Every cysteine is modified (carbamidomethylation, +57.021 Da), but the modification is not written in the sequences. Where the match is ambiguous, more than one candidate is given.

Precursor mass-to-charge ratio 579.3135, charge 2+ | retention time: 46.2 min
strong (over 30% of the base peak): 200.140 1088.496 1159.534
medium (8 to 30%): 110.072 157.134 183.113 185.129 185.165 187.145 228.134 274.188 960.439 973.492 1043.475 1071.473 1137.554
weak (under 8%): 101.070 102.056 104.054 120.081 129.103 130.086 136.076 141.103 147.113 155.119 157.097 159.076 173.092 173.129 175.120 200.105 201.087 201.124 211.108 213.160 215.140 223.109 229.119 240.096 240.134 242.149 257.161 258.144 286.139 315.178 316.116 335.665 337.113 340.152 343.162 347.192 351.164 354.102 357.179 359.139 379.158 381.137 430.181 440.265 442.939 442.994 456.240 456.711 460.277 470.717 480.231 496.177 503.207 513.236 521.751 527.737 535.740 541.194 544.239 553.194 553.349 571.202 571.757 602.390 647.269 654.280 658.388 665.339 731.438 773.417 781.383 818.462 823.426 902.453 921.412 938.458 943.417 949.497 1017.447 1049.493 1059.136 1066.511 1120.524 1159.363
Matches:
1. AIAEDLGVDVR [fairly high]
PTMs: none | Molecular formula: C49H84N14O18 | Monoisotopic mass: 1156.6088 Da | Bond coverage: 6 of 10 | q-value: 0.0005 | Stretches of unproven order: A1-I2, L6-D9
Assignments: 175.120 = y1+, 274.188 = y2+, 658.388 = y6+, 773.417 = y7+, 902.453 = y8+, 973.492 = y9+, 185.129 = b2+, 257.161 = y2-NH3+, 157.134 = a2+, 102.056 = imm E

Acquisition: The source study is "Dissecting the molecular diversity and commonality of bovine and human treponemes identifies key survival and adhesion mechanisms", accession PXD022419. Recorded for this sample: material: cell pellet. Proteolysis was carried out with trypsin. Spectra from Q Exactive.